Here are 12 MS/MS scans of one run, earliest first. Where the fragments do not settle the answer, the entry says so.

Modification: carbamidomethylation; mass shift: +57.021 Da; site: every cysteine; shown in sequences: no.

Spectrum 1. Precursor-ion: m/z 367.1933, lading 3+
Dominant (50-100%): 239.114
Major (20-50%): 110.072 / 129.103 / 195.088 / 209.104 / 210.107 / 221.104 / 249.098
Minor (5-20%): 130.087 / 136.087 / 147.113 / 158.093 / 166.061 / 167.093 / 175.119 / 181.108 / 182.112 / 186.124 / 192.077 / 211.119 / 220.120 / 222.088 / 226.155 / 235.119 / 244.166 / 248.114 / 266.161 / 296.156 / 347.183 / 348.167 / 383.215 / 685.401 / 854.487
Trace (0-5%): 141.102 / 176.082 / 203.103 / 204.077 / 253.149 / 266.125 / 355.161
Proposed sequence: QHVPEQHPK (very likely)
Matched intensity: 36%
Taxon: Mus musculus
Peak labels:
- imm H, 110.072
- y1-H2O, 129.103
- y1-NH3, 130.087
- y1, 147.113
- y2-H2O, 226.155
- y2, 244.166
- b2-H2O, 248.114
- b2-NH3, 249.098
- b2, 266.125
- b3-H2O, 347.183
- b3-NH3, 348.167
- int PEQ, 355.161

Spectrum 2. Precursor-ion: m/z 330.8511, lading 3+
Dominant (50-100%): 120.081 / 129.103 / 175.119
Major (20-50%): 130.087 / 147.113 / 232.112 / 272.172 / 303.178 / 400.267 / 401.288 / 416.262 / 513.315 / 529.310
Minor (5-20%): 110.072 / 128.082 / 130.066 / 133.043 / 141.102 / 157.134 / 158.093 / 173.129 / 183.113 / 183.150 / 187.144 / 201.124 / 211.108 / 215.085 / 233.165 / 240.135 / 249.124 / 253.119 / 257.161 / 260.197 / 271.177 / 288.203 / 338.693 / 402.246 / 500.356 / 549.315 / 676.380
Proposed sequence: NSLFEKPR (near certain)
Matched intensity: 36%
Taxon: Mus musculus
Peak labels:
- imm F, 120.081
- y1-NH3, 158.093
- y1, 175.119
- y2, 272.172
- y5++, 338.693
- y3, 400.267
- y4, 529.310
- y5, 676.380

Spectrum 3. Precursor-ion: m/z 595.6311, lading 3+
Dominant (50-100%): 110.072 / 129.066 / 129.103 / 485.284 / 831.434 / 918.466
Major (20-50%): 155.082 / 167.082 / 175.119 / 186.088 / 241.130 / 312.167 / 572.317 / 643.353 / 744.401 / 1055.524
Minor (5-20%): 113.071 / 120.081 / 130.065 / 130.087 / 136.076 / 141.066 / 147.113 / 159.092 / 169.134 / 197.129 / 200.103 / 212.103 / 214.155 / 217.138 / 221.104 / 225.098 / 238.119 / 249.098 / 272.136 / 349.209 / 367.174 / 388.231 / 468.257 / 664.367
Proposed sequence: AGAGMITQHSSTASPVNR (near certain)
Matched intensity: 61%
Taxon: Mus musculus
Peak labels:
- imm H, 110.072
- b2, 129.066
- int PV-CO, 169.134
- y1, 175.119
- int GAG, 186.088
- int PV, 197.129
- b3, 200.103
- int HS, 225.098
- y2-NH3, 272.136
- int TQH, 367.174
- y3, 388.231
- y4-NH3, 468.257
- y4, 485.284
- y5, 572.317
- y6, 643.353
- y7, 744.401
- y8, 831.434
- y9, 918.466
- y10, 1055.524

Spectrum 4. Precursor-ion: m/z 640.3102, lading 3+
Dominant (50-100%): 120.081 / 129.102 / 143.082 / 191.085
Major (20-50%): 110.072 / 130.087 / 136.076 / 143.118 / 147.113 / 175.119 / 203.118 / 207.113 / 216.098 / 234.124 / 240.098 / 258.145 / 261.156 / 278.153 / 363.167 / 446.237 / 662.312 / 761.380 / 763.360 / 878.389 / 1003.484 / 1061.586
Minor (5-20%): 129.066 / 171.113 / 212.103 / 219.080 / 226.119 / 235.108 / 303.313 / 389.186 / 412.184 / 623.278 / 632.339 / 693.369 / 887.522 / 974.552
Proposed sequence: GIQQATAGVSQDTSENANK (very likely)
Matched intensity: 30%
Taxon: Mus musculus
Peak labels:
- y1-H2O, 129.102
- y1-NH3, 130.087
- a2, 143.118
- y1, 147.113
- b2, 171.113
- y2, 261.156
- y4, 446.237
- y6, 662.312
- y7, 763.360
- y8, 878.389

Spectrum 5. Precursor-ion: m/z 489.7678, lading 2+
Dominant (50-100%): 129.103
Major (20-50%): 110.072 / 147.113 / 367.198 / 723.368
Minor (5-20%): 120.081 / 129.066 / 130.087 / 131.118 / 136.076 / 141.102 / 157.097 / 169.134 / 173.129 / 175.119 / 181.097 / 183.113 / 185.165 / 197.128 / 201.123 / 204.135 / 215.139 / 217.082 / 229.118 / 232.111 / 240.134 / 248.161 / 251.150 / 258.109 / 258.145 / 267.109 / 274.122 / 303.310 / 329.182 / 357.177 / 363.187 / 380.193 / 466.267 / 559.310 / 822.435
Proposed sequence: GVVGAEVYGK (near certain)
Matched intensity: 58%
Taxon: Mus musculus
Peak labels:
- int GA, 129.066
- a2, 129.103
- y1-NH3, 130.087
- imm Y, 136.076
- y1, 147.113
- b2, 157.097
- int EV-CO, 201.123
- y2, 204.135
- int EV, 229.118
- int GAE, 258.109
- int VGAE, 357.177
- y3, 367.198
- y4, 466.267
- y7, 723.368
- y8, 822.435

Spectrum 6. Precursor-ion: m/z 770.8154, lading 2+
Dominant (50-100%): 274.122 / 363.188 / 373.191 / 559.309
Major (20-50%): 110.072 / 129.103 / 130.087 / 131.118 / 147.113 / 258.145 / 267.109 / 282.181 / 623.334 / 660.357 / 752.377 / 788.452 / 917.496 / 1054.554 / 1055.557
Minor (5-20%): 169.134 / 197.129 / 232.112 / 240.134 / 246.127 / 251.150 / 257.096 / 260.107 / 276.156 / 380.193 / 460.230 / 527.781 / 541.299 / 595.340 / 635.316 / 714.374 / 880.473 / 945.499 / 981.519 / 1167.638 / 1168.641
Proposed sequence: CGEDEDTVPAEYR (toss-up)
Peak labels:
- y5, 635.316

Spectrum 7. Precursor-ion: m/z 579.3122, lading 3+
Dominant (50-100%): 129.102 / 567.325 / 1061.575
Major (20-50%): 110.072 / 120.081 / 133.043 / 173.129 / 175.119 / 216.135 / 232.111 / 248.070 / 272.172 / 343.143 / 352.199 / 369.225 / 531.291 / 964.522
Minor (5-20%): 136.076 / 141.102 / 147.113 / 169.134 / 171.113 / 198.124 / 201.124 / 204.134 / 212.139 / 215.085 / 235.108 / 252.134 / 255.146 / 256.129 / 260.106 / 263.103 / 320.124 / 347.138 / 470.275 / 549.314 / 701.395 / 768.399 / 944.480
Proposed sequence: ISCVSKPPVSNPTPPR (near certain)
Matched intensity: 64%
Taxon: Mus musculus
Peak labels:
- imm C(cam), 133.043
- a2, 173.129
- y1, 175.119
- int SK-H2O, 198.124
- b2, 201.124
- int SK, 216.135
- int CV-CO, 232.111
- int SC, 248.070
- y2-NH3, 255.146
- int CV, 260.106
- y2, 272.172
- b3-H2O, 343.143
- int SCV, 347.138
- y3-NH3, 352.199
- y3, 369.225
- y4, 470.275
- y10++, 531.291
- y5-H2O, 549.314
- y5, 567.325
- y7, 768.399
- y9, 964.522
- y10, 1061.575

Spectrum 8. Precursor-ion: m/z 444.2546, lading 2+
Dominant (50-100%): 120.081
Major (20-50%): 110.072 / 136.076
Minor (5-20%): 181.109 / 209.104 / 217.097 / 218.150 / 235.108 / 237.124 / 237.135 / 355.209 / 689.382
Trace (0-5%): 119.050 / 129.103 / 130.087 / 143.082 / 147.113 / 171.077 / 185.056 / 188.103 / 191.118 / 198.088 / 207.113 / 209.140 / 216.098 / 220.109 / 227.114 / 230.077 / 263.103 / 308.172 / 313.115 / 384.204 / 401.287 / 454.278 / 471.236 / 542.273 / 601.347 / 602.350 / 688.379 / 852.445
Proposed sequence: LGPTQMLK (toss-up)
Peak labels:
- y1-H2O, 129.103
- y1-NH3, 130.087
- y1, 147.113
Probable co-eluting peptide: FDNTYSFVHAK, 3+, precursor 443.55. Ions: y2 218.150, b2 263.103, y3 355.209, y4 454.278, y5 601.347, y6 688.379

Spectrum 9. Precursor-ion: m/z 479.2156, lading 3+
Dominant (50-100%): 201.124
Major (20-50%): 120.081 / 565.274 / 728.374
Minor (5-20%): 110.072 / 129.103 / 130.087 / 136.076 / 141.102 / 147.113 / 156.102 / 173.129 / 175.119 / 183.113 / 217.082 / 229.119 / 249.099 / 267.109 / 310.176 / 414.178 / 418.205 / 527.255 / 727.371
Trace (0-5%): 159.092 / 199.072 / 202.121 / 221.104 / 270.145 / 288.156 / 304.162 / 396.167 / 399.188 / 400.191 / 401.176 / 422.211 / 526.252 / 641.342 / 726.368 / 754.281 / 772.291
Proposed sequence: EHFQDDVFNER (near certain)
Matched intensity: 30%
Taxon: Mus musculus
Peak labels:
- imm H, 110.072
- imm F, 120.081
- y1, 175.119
- b2-H2O, 249.099
- b2, 267.109
- y2, 304.162
- b3-H2O, 396.167
- y3-H2O, 400.191
- y3-NH3, 401.176
- b3, 414.178
- y3, 418.205
- y4, 565.274
- b6-H2O, 754.281
- b6, 772.291

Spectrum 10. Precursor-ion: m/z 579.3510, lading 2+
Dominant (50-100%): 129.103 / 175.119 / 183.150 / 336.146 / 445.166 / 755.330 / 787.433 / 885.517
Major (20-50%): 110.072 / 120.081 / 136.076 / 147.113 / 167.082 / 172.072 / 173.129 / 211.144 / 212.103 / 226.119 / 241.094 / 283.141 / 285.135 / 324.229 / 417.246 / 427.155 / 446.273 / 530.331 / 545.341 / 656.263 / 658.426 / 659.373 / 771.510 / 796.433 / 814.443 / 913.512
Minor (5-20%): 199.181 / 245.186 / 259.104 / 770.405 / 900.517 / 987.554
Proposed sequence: STRVPVSSVLI (toss-up)
Peak labels:
- y2, 245.186
- b8-H2O, 796.433
- b8, 814.443
- a9, 885.517
- b9, 913.512
Probable co-eluting peptide: GNSLQEILER, 2+, precursor 579.81. Ions: b2 172.072, y1 175.119, b3 259.104, y3 417.246, y4 530.331, y5 659.373, y6 787.433, y7 900.517

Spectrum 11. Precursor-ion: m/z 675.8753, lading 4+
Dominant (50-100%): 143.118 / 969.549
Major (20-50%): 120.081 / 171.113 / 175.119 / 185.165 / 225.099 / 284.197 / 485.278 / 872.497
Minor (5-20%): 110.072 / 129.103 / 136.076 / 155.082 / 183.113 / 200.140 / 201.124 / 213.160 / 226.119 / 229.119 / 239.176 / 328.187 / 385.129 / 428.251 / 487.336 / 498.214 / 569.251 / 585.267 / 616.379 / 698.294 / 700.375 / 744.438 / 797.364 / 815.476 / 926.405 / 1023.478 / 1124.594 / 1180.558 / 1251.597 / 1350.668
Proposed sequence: AVLVDLNGTLHIEDAAVPGAQEALKR (very likely)
Matched intensity: 66%
Taxon: Mus musculus
Peak labels:
- imm H, 110.072
- a2, 143.118
- int PG, 155.082
- b2, 171.113
- y1, 175.119
- int VL-CO, 185.165
- y3-NH3++, 200.140
- int DL-CO, 201.124
- int VL, 213.160
- int PGA, 226.119
- int DL, 229.119
- b3, 284.197
- int LVD, 328.187
- y9++, 485.278
- y4, 487.336
- y5, 616.379
- y6, 744.438
- y7, 815.476
- y8, 872.497
- y9, 969.549

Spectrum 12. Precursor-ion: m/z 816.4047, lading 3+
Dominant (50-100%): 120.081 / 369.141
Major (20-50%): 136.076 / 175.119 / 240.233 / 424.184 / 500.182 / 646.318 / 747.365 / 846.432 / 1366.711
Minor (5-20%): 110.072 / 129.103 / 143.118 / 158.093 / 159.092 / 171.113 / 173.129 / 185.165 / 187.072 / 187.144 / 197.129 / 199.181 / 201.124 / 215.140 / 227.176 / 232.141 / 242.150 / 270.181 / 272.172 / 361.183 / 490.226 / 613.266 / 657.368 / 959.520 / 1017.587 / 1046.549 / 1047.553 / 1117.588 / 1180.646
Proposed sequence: (pyro)-QAADMILLDDNFASIVTGVEEGR (very likely)
Matched intensity: 63%
Peak labels:
- imm F, 120.081
- y1-NH3, 158.093
- int SI-CO, 173.129
- y1, 175.119
- int AD, 187.072
- int IL-CO, 199.181
- int SI, 201.124
- int IL, 227.176
- y2, 232.141
- y3, 361.183
- b4, 369.141
- y4, 490.226
- b5, 500.182
- b6, 613.266
- y6, 646.318
- y7, 747.365
- y8, 846.432
- y9, 959.520
- y10, 1046.549
- y10 isotope, 1047.553
- y11, 1117.588

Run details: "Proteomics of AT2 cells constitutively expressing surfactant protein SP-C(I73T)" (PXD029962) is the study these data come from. Organism(s): Mus musculus. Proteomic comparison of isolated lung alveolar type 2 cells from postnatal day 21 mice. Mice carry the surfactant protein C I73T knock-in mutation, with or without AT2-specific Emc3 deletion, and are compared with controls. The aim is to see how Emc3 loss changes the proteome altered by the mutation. Experimental condition: strain: C57BL/6J; material: isolated lung alveolar type 2 cells; genotype: Sftpc I73T knock-in with Emc3 deletion in AT2 cells (I73T/CreERT;Emc3 flox/flox). The peptides result from digestion with trypsin. Data were collected with HCD fragmentation on Q Exactive HF.